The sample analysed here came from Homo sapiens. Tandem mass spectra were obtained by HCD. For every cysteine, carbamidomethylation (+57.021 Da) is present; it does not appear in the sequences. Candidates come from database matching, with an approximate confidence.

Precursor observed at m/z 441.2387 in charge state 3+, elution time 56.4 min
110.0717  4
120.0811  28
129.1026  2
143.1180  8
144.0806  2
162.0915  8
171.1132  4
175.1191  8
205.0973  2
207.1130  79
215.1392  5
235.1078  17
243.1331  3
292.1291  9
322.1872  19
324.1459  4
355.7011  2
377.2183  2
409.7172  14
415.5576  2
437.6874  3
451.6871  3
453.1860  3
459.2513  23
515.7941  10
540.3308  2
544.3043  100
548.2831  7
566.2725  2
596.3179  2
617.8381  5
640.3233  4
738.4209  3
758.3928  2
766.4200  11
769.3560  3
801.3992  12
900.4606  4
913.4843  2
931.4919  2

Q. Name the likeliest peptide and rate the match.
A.
- SFGLVGGRPEFR - 0.99

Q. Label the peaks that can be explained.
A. y(10)²⁺ (544.3043), a(2) (207.1130), Imm-F (120.0811), y(8)²⁺ (459.2513), y(2) (322.1872), b(2) (235.1078), y(7)²⁺ (409.7172), y(7)-NH3 (801.3992), y(9)²⁺ (515.7941), b(3) (292.1291), GL-CO internal (143.1180), y(1) (175.1191), y(4) (548.2831), y(11)²⁺ (617.8381), GL internal (171.1132), y(8)-NH3 (900.4606), FG internal (205.0973)

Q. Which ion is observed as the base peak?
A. Ion y(10)²⁺ is the peak at m/z 544.3043: the last 10 residues (GLVGGRPEFR), charge 2+.

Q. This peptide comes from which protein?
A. Basement membrane-specific heparan sulfate proteoglycan core protein (HSPG2, P98160), residues 3725 to 3736.